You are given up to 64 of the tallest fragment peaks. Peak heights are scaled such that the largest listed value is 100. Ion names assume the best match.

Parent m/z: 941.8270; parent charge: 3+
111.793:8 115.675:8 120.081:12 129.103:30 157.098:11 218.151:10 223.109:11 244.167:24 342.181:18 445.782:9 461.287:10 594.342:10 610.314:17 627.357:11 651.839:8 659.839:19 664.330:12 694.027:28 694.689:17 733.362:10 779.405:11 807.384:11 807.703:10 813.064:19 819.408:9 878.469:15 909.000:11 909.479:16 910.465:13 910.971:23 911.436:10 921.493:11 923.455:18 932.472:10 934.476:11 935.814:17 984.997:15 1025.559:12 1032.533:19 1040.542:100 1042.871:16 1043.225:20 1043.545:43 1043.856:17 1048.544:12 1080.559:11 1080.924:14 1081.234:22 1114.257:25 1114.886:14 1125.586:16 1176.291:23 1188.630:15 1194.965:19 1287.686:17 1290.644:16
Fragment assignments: 1043.545 (y(19)-NH3 2+), 129.103 (y(1)-H2O), 244.167 (y(2)), 659.839 (b(13) 2+), 923.455 (b(9)), 935.814 (prec-H2O 3+), 1287.686 (y(11)), 1290.644 (b(24) 2+), 1188.630 (y(10)), 120.081 (Imm-F), 1025.559 (y(9)), 733.362 (b(14) 2+)
Proposed peptide: YGLGSKDTTPAQVFAVYKNLEAPEPK
Confidence in the match: probable
Also possible: none close
Monoisotopic mass: 2822.4491 Da | Matched intensity: 25% | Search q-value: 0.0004 | Species: Acididesulfobacillus acetoxydans | Observed mass: 2822.459 Da | Residues the ladder does not order: Y1-T9, P10-V13, K18-E24, P25-K26

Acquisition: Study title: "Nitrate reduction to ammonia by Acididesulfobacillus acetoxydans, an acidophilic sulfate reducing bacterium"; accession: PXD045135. The sample comes from Acididesulfobacillus acetoxydans. The sample: strain: DSM 29876; material: cells; medium: anoxic basal medium with glycerol and yeast extract; time: mid-exponential phase; treatment: sulfate as electron acceptor (20 mM sulfate). Digestion enzyme: trypsin. The spectra come from Orbitrap Exploris 480, and fragmentation was by HCD.